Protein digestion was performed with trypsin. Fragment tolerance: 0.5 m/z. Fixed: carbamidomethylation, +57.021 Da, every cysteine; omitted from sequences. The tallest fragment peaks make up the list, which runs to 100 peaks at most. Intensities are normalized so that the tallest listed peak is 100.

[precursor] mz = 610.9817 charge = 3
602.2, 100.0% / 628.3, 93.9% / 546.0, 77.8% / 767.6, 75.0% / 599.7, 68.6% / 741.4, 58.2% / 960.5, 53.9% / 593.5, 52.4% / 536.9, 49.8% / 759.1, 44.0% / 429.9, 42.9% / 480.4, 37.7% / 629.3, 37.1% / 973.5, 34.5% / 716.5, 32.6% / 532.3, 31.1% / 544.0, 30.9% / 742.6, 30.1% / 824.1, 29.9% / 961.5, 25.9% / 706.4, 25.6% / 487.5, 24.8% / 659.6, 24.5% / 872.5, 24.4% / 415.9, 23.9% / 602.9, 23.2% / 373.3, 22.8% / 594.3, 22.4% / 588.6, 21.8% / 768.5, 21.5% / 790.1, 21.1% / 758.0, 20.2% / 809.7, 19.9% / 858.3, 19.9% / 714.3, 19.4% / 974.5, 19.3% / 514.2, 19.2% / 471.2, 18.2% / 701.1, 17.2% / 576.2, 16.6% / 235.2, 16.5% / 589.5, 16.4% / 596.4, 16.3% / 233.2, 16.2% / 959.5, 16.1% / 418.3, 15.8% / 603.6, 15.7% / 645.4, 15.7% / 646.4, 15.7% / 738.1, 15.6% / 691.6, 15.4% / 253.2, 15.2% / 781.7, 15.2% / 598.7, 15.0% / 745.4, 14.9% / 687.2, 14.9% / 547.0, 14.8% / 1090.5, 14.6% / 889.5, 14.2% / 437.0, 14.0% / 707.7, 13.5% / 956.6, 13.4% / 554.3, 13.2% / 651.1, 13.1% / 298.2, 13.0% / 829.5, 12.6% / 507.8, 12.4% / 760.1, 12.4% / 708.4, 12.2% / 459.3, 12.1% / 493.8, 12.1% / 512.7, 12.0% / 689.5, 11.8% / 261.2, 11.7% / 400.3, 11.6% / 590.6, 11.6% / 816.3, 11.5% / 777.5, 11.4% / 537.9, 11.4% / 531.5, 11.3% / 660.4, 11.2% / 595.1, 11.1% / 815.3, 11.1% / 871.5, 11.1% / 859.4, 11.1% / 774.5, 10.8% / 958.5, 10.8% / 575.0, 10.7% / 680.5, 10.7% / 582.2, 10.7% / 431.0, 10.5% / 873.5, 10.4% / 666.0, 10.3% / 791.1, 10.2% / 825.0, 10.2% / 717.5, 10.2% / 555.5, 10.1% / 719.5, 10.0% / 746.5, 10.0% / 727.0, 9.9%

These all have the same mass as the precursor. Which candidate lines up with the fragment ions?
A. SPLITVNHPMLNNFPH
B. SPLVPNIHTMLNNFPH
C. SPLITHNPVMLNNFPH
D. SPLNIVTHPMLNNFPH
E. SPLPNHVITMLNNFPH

Best fit: E

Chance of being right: 99%
Ion assignments: 253.2 is y(2) | 298.2 is b(3) | 400.3 is y(3) | 429.9 is b(8)²⁺ | 480.4 is b(9)²⁺ | 487.5 is y(8)²⁺ | 514.2 is y(4) | 536.9 is b(10)-H2O²⁺ | 544.0 is y(9)²⁺ | 546.0 is b(10)²⁺ | 593.5 is y(10)²⁺ | 602.2 is b(11)²⁺ | 628.3 is y(5) | 629.3 is y(5)+i | 659.6 is b(12)²⁺ | 716.5 is b(13)²⁺ | 741.4 is y(6) | 742.6 is y(6)+i | 745.4 is b(7) | 767.6 is y(13)²⁺ | 790.1 is b(14)²⁺ | 824.1 is y(14)²⁺ | 872.5 is y(7) | 873.5 is y(7)+i | 959.5 is b(9) | 973.5 is y(8) | 974.5 is y(8)+i | 1090.5 is b(10)